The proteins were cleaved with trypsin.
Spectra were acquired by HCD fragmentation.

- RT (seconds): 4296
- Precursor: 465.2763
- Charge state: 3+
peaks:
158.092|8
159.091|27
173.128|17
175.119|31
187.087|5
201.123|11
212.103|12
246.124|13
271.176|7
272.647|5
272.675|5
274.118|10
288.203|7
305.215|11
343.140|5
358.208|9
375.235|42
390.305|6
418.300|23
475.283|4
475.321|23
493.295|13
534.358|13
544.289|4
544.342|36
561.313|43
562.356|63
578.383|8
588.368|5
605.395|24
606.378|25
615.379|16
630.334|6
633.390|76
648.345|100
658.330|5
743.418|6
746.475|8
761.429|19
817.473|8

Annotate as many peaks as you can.
y1-NH3 = 158.09, immonium W = 159.09, internal LS-CO = 173.13, y1 = 175.12, internal LS = 201.12, internal SW-CO = 246.12, y2-NH3 = 271.18, y4-NH3^2+ = 272.65, internal SW = 274.12, y2 = 288.20, whole tag = 305.22, y3-NH3 = 358.21, y3 = 375.24, a1 = 390.31, b1 = 418.30, b2 = 475.32, a3 = 534.36, y4-NH3 = 544.29, b3-H2O = 544.34, y4 = 561.31, b3 = 562.36, a4 = 605.40, b4-H2O = 615.38, y5-H2O = 630.33, b4 = 633.39, y5 = 648.35, y6-H2O = 743.42, b5 = 746.48, y6 = 761.43

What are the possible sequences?
(tmtpro)-LGSALSWSIR [firm]

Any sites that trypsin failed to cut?
None present.